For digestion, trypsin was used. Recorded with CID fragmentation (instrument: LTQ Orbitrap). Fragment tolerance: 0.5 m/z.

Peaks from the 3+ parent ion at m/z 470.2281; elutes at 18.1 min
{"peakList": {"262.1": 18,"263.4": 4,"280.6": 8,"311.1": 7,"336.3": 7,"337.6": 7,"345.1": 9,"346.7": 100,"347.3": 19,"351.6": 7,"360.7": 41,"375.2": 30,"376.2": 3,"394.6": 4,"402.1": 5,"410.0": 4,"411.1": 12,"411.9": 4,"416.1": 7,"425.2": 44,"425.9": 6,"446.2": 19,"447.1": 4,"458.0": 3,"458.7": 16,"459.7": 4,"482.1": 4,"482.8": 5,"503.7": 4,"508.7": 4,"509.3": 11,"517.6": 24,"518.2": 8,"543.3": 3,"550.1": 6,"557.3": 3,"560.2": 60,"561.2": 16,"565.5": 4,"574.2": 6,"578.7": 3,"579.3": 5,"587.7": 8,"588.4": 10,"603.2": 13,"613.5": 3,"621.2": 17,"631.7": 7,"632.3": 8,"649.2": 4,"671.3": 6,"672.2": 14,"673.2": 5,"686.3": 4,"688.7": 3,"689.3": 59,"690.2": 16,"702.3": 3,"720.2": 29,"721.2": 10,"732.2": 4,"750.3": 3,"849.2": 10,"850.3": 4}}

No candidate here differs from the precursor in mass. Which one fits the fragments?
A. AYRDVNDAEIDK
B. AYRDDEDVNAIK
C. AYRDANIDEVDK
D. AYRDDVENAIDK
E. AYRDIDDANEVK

D, namely AYRDDVENAIDK. Matched b and y ion counts: 9 for A, 9 for B, 5 for C, 20 for D and 9 for E.

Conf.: confident
Explained peaks:
y(5)+	560.2
y(6)+	689.3
b(7)++	425.2
b(6)++	360.7
y(3)+	375.2
b(6)+	720.2
b(9)++	517.6
y(4)+	446.2
y(2)+	262.1
b(5)+	621.2
y(5)+ isotope	561.2
y(6)+ isotope	690.2
y(6)-NH3+	672.2
b(5)-H2O+	603.2
b(7)+	849.2
b(6)+ isotope	721.2
y(6)++	345.1
y(5)++	280.6
y(10)++	587.7
b(11)++	631.7
b(10)++	574.2
y(6)-NH3+ isotope	673.2
y(4)+ isotope	447.1
b(7)+ isotope	850.3
b(6)-H2O+	702.3
y(3)+ isotope	376.2